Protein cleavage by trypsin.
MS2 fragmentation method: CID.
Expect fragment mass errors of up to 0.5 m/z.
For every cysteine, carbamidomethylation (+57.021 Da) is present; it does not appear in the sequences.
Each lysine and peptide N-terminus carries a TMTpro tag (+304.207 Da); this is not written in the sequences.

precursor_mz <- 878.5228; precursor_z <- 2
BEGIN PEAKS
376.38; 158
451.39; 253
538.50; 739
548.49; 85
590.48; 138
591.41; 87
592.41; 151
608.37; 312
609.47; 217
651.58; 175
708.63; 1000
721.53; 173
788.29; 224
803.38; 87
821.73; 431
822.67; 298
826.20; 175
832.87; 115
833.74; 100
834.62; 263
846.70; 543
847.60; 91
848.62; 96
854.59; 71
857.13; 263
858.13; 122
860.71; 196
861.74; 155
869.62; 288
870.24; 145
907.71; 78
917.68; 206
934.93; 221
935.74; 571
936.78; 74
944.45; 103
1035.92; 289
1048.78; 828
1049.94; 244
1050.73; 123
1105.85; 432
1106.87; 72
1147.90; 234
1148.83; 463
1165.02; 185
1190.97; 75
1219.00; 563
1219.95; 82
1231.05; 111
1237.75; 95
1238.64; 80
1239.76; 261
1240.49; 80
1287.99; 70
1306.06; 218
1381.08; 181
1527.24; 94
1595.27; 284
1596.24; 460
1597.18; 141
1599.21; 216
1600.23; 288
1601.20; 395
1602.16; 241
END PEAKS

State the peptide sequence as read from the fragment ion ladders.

The neutral mass is 1755.031 Da for the 2+ precursor at m/z 878.5228.

Reading from the C-terminal end, the y series starts at water plus a proton (19.018):
y1 451.39: +432.37 = K(+304.21)
y2 538.50: +87.11 = S
y3 651.58: +113.08 = L/I
y4 708.63: +57.05 = G
y5 821.73: +113.10 = L/I
y6 934.93: +113.20 = L/I
y7 1035.92: +100.99 = T
y8 1165.02: +129.10 = E
y10 1381.08: +216.06 = a gap that may be D + T, or E + S (this step gives no order)
Beyond the last y ion, up to the whole peptide (MH+): 374.96 = A with the terminal +304.21

b ions in order from the N-terminus, measured from a proton (1.007):
b1 376.38: +375.37 = A with the terminal +304.21
b3 592.41: +216.03 = a gap that may be D + T, or E + S (this step gives no order)
b4 721.53: +129.12 = E
b6 935.74: +214.21 = a gap that may be D + V, or L/I + T (this step gives no order)
b7 1048.78: +113.04 = L/I
b8 1105.85: +57.07 = G
b9 1219.00: +113.15 = L/I
b10 1306.06: +87.06 = S
MH+ less water exceeds the last b ion by 431.97, corresponding to K(+304.21)

From these steps alone: A{216.03}ETLLGLSK. L = Leu or Ile.

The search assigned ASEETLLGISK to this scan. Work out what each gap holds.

SE accounts for the 216.03 gap (calc. 216.075).
Peptide mass: 1755.028 Da (calculated).

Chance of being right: 0.99
Peak assignments: 376.38 is b1 | 451.39 is y1 | 538.50 is y2 | 592.41 is b3 | 651.58 is y3 | 708.63 is y4 | 721.53 is b4 | 821.73 is y5 | 869.62 is parent-H2O++ | 907.71 is a6 | 917.68 is b6-H2O | 934.93 is y6 | 935.74 is b6 | 936.78 is b6 isotope | 1035.92 is y7 | 1048.78 is b7 | 1049.94 is b7 isotope | 1105.85 is b8 | 1106.87 is b8 isotope | 1147.90 is y8-NH3 | 1165.02 is y8 | 1190.97 is a9 | 1219.00 is b9 | 1219.95 is b9 isotope | 1287.99 is b10-H2O | 1306.06 is b10 | 1381.08 is y10